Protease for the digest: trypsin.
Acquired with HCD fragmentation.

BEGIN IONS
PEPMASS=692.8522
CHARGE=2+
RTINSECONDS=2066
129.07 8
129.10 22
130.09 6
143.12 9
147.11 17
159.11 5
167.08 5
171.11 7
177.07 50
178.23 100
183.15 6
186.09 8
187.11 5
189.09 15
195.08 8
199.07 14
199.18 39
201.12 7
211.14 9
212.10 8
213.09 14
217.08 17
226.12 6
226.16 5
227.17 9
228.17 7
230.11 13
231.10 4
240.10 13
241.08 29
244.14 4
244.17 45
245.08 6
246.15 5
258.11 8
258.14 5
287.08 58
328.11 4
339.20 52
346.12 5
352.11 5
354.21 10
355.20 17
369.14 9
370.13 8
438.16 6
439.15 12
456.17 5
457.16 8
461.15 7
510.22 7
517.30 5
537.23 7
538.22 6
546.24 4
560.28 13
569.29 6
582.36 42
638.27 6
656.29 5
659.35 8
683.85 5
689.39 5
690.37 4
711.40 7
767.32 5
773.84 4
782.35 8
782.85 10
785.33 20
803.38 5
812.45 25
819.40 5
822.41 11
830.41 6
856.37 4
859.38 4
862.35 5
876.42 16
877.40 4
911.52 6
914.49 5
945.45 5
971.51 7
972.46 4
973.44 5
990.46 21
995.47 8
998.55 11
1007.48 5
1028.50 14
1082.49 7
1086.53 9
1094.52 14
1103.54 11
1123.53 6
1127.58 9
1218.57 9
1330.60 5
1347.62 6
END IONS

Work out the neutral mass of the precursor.
By the relation M = (m/z − 1.00728) × 2, M is 1383.690 Da.

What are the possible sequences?
1. QEESVTEPLQPK - high

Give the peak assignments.
- y1-H2O+, 129.10
- y1-NH3+, 130.09
- y1+, 147.11
- y2-H2O+, 226.16
- a2+, 230.11
- b2-H2O+, 240.10
- b2-NH3+, 241.08
- y2+, 244.17
- b2+, 258.11
- internal EES-H2O, 328.11
- internal PLQ, 339.20
- internal EES, 346.12
- y3-H2O+, 354.21
- y3-NH3+, 355.20
- b3-H2O+, 369.14
- b3-NH3+, 370.13
- b4-H2O+, 456.17
- b4-NH3+, 457.16
- y5+, 582.36
- b6-H2O+, 656.29
- precursor-H2O++, 683.85
- y6+, 711.40
- b7-H2O+, 785.33
- y7+, 812.45
- y8+, 911.52
- b9-H2O+, 995.47
- y9+, 998.55
- b10-H2O+, 1123.53

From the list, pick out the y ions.
y1, y2, y5, y6, y7, y8 and y9.

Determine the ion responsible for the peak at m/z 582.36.
Ion y5+ is the peak at m/z 582.36: the last 5 residues (PLQPK), charge 1+.

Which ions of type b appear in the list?
b2.

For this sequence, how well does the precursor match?
The theoretical value, m/z 692.8514, yields a relative error of +1.2 ppm.